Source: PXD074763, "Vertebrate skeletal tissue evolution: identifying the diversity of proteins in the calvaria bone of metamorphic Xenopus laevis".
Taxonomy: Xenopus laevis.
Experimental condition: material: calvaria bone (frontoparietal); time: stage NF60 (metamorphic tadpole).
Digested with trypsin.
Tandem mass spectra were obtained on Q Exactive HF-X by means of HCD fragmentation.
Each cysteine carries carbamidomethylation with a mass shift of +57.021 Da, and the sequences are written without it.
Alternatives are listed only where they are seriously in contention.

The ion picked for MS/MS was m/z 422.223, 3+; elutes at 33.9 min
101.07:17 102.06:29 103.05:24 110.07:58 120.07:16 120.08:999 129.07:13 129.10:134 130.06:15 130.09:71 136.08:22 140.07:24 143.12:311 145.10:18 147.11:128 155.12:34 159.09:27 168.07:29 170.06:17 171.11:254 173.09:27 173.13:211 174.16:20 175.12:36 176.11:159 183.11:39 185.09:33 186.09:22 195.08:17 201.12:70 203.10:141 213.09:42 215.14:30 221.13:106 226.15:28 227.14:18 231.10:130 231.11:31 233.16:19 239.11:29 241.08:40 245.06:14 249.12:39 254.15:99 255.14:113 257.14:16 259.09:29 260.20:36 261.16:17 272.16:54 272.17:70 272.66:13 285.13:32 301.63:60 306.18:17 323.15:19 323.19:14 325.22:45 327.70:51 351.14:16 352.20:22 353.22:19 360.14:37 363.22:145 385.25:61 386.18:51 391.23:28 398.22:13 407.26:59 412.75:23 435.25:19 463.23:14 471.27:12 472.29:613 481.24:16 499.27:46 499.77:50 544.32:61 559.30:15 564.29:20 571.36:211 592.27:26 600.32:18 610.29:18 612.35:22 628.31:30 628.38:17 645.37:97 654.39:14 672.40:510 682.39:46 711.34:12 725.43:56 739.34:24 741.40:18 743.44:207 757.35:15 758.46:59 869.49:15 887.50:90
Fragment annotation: y1 (147.11), y2 (260.20), y3 (407.26), y4 (544.32), y4++ (272.66), y5 (645.37), y5++ (323.19), y6 (758.46), y7 (887.50), y9++ (559.30), b2 (249.12), y1-H2O (129.10), y1-NH3 (130.09), y7-H2O (869.49), y7-H2O++ (435.25), y8-H2O++ (499.77), b2-H2O (231.11), a2 (221.13), internal ITH (352.20), internal TEE (360.14), internal THF (386.18), internal HFI (398.22), internal EITH (481.24), internal ITHF (499.27), imm(E) (102.06), imm(H) (110.07), imm(F) (120.08)
Sequence: FTEEITHFIK
Confidence: 0.99
Lower-ranked matches: none
Formula: C60H89N13O17 | Theoretical neutral mass: 1263.6499 Da | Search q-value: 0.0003 | Observed mass: 1263.647 Da | Order not shown by the fragments: none
Likely also present: VATVSLPR, charge 2, m/z 421.76; its peaks: b2 (171.11), y1 (175.12), b3 (272.16), y3 (385.25), y4 (472.29), y5 (571.36), y6 (672.40), y7 (743.44)